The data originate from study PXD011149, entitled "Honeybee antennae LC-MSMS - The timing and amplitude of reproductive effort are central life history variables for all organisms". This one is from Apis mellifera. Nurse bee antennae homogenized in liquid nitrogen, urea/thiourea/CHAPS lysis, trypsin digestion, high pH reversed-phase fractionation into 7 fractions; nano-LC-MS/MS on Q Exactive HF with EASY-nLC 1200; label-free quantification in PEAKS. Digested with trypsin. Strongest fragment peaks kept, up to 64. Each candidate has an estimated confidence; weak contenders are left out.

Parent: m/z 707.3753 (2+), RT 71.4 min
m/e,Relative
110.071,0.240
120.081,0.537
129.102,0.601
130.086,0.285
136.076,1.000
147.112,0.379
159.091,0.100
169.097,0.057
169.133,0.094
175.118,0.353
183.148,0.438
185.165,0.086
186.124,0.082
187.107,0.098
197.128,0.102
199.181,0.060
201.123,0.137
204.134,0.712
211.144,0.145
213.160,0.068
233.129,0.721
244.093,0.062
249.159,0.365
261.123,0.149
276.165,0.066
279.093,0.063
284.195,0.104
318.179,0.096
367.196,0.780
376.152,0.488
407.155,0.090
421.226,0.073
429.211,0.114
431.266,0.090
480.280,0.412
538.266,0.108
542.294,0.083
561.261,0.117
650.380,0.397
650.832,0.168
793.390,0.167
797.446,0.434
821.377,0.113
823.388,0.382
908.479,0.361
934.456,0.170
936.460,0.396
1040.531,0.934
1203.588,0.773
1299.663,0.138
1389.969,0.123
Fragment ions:
120.081	imm F
129.102	y(1)-18
130.086	y(1)-17
136.076	imm Y
147.112	y(1)
183.148	a(2)
186.124	y(2)-18
187.107	y(2)-17
204.134	y(2)
211.144	b(2)
233.129	internal-PY-28
244.093	internal-DQ
261.123	internal-PY
284.195	internal-GLL
318.179	internal-FGL
367.196	y(3)
407.155	internal-YDQ
431.266	internal-FGLL
480.280	y(4)
650.380	y(6)
650.832	y(11)^2
797.446	y(7)
821.377	b(7)
908.479	y(8)-17
934.456	b(8)
1040.531	y(9)
1203.588	y(10)
Peptide call: LPYDQFGLLYGK (secure)
Modified residues: none; Molecular formula: C69H100N14O18; Monoisotopic mass: 1412.7340 Da; Precursor error: +1.4 ppm; Matched intensity: 72%; Backbone bonds with an ion: 10 of 11; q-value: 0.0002; Organism: Apis mellifera